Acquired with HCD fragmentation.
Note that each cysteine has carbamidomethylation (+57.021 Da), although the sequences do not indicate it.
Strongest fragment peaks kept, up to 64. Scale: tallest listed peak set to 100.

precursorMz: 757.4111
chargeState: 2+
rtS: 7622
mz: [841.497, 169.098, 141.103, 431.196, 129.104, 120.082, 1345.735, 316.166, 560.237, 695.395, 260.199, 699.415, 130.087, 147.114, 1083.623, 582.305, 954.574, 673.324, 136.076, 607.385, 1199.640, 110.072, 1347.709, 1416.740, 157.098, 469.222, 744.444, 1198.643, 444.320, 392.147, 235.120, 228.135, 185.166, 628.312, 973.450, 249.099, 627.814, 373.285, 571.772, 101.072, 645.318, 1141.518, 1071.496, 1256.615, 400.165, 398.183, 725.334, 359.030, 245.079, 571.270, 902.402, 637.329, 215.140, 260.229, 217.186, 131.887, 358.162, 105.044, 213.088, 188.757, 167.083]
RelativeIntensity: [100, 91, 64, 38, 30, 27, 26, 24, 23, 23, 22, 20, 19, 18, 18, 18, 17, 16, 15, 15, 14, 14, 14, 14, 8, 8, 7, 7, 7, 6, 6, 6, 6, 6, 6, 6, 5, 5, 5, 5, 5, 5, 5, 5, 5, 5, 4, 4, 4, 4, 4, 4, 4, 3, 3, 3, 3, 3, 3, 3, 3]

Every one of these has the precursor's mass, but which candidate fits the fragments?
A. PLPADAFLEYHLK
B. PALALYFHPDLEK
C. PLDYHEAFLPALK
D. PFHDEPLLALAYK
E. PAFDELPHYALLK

Candidate E, PAFDELPHYALLK.

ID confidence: firm, 99%
Annotation: imm H 110.072, imm F 120.082, y1-H2O 129.104, y1-NH3 130.087, imm Y 136.076, a2 141.103, y1 147.114, b2 169.098, int PH 235.120, int DE 245.079, y2 260.199, b3 316.166, int DEL 358.162, y3 373.285, int FDE 392.147, int PHY 398.183, b4 431.196, y4 444.320, int PHYA 469.222, b5 560.237, b10++ 571.270, b10++ 13C 571.772, int PHYAL 582.305, y5 607.385, b11++ 627.814, b11++ 13C 628.312, b6 673.324, int PHYALL 695.395, y6 744.444, y7 841.497, y8 954.574, y9 1083.623, y10 1198.643, y11 1345.735, y12 1416.740